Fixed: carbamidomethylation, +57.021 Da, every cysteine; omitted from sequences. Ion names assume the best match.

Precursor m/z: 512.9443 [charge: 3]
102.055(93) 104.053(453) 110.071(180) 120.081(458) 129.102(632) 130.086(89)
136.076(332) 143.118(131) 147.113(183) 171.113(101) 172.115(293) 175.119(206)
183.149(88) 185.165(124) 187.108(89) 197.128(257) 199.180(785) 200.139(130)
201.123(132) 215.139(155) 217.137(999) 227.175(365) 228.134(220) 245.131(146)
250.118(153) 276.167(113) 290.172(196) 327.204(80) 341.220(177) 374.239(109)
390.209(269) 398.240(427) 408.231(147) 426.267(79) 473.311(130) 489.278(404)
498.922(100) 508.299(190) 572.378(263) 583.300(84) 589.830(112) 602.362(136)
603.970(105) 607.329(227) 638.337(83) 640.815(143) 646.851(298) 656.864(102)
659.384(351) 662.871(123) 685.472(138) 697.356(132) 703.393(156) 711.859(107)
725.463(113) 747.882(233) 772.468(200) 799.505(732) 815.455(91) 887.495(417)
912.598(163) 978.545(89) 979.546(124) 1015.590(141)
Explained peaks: 175.119 [y1+ +R], 276.167 [y2+ +T], 390.209 [y3+ +N], 489.278 [y4+ +V], 602.362 [y5+ +L], 659.384 [y6+ +G], 772.468 [y7+ +L], 887.495 [y8+ +D], 1015.590 [y9+ +K], 508.299 [y9++], 589.830 [y10++ +Y], 646.851 [y11++ +N], 703.393 [y12++ +I], 245.131 [b2+ +MI], 638.337 [y11-NH3++], 217.137 [a2+], 327.204 [int(LVN)], 104.053 [immonium M], 136.076 [immonium Y]
Best match: MINYKDLGLVNTR - 99%
Modified residues: none
Elemental formula: C67H113N19O20S
Calculated mass: 1535.8130 Da
Bonds covered: 12 of 12
Observed mass: 1535.811 Da
Residues whose order the peaks leave open: none
Looks chimeric with: ILNIVVVQK (2+, m/z 513.34): 147.113 [y1+], 227.175 [b2+], 341.220 [b3+], 374.239 [y3+], 473.311 [y4+], 572.378 [y5+], 799.505 [y7+]

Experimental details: Protease for the digest: trypsin. For these measurements the instrument was Orbitrap Exploris 480 and fragmentation was done by HCD.